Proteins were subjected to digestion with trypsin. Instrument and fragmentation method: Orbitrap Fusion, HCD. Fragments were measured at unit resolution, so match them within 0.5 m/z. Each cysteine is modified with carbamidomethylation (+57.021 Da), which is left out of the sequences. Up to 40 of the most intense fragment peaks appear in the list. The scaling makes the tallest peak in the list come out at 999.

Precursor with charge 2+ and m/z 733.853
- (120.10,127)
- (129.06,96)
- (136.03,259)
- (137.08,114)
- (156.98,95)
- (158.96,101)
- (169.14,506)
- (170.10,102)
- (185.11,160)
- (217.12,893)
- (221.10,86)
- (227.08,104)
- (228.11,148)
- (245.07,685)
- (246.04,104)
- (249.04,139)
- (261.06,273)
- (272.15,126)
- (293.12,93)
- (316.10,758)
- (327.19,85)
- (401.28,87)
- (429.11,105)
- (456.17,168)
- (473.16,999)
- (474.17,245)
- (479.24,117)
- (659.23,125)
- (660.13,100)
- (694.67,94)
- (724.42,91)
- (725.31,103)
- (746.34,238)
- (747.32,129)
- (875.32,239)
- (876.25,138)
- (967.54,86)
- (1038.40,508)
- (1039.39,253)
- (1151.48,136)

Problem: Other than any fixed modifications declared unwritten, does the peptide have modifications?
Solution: Negative.

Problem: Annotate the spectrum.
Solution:
- 261.06: y2
- 473.16: y4
- 659.23: y5
- 746.34: y6
- 875.32: y7
- 1038.40: y8
- 1151.48: y9
- 245.07: b2
- 316.10: b3
- 429.11: b4
- 129.06: y1-H2O
- 456.17: y4-NH3
- 227.08: b2-H2O
- 217.12: a2
- 401.28: a4
- 136.03: immonium Y
- 158.96: immonium W
- 474.17: y4 13C
- 747.32: y6 13C
- 876.25: y7 13C
- 1039.39: y8 13C

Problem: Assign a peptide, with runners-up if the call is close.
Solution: IMALYESWPDNK - 99%

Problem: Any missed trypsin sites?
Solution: Count: 0.

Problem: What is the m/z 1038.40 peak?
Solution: The annotation at m/z 1038.40 is y8, which stands for the last 8 residues (YESWPDNK), charge 1+.

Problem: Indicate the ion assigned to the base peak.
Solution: m/z: 473.16 | Ion: y4 | Description: the last 4 residues (PDNK), charge 1+

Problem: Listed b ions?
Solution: b2, b3 and b4.